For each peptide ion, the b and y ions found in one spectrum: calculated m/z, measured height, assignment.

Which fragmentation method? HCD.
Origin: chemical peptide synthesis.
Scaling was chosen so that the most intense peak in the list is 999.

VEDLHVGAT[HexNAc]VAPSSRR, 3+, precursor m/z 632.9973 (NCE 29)
175.12 100 y1
229.12 240 b2
301.67 60 y5 2+
337.19 40 y6 2+
344.15 390 b3
457.23 50 b4
574.31 20 y9 2+
594.29 380 b5
602.34 150 y5
602.82 799 y10 2+
652.35 879 y11 2+
673.37 50 y6
693.36 270 b6
720.88 999 y12 2+
750.38 30 b7
777.42 260 y13 2+
834.94 779 y14 2+
899.46 250 y15 2+

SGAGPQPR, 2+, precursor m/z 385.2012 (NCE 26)
145.06 450 b2
175.12 80 y1
216.10 170 b3
249.15 490 y4 2+
272.17 230 y2
273.12 80 b4
277.66 320 y5 2+
313.17 90 y6 2+
341.69 20 y7 2+
400.23 100 y3
497.28 629 y4
554.30 999 y5
625.34 330 y6
682.36 120 y7

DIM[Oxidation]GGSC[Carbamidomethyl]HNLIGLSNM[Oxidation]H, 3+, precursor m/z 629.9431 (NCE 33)
156.08 999 y1
229.12 410 b2
303.11 120 y2
376.15 150 b3
417.16 70 y3
490.20 10 b5
494.68 40 b9 2+
504.19 230 y4
507.76 60 y9 2+
551.23 30 b10 2+
576.28 30 y10 2+
617.27 50 y5
656.30 50 y11 2+
674.29 450 y6
699.82 20 y12 2+
728.33 30 y13 2+
756.84 130 y14 2+
787.38 130 y7
830.36 90 y15 2+
900.46 30 y8
988.36 30 b9
1014.50 30 y9
1101.45 30 b10

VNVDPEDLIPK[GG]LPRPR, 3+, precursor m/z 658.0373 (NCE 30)
175.12 10 y1
214.12 300 b2
313.19 40 b3
428.21 40 b4
489.30 80 y7 2+
525.33 10 y4
545.85 30 y8 2+
602.39 90 y9 2+
659.90 70 y10 2+
724.42 50 y11 2+
772.95 999 y12 2+
830.46 260 y13 2+
880.00 200 y14 2+
937.02 60 y15 2+
977.60 50 y7